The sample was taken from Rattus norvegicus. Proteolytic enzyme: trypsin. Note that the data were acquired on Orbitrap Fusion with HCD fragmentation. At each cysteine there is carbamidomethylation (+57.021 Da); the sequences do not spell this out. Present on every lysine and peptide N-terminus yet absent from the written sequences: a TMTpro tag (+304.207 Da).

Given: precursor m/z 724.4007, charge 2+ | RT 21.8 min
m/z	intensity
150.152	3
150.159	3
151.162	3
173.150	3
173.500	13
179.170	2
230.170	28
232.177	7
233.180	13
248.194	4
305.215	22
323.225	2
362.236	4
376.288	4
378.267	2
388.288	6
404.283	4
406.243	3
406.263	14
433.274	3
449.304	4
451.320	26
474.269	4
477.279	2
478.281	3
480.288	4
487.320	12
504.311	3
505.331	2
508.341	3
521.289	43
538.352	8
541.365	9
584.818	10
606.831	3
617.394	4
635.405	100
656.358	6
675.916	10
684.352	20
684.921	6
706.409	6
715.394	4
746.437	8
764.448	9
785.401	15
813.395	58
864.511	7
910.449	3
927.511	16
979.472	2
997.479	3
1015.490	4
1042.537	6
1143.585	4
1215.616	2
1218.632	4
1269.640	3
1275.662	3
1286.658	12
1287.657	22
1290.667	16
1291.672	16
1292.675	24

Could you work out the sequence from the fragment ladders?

The 2+ precursor ion, m/z 724.4007, has neutral mass 1446.787 Da.

The y ions, taken from the C-terminus, build up from water plus a proton (19.018):
y1 451.320: +432.302 = K(+304.21)
y2 538.352: +87.032 = S
y3 635.405: +97.053 = P
y4 764.448: +129.043 = E
y5 927.511: +163.063 = Y
y6 1042.537: +115.026 = D
Last y ion to whole peptide (MH+): 405.26 = T with the terminal +304.21

The b ladder begins at 1.007 (a proton) and is read from the N-terminus:
b1 406.263: +405.256 = T with the terminal +304.21
b2 521.289: +115.026 = D
b3 684.352: +163.063 = Y
b4 813.395: +129.043 = E
b5 910.449: +97.054 = P
b6 997.479: +87.030 = S
How far from the last b ion to MH+ minus water? 432.30 = K(+304.21)

Match = TDYEPSK, mass (calc.) = 1446.785 Da.

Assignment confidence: almost certain
Fragment annotation: intact tag at 305.22, a1 at 378.27, b1 at 406.26, y1 at 451.32, b2 at 521.29, y2 at 538.35, y3-H2O at 617.39, y3 at 635.41, a3 at 656.36, b3 at 684.35, precursor-H2O 2+ at 715.39, y4-H2O at 746.44, y4 at 764.45, a4 at 785.40, b4 at 813.40, b5 at 910.45, y5 at 927.51, b6-H2O at 979.47, b6 at 997.48, y6 at 1042.54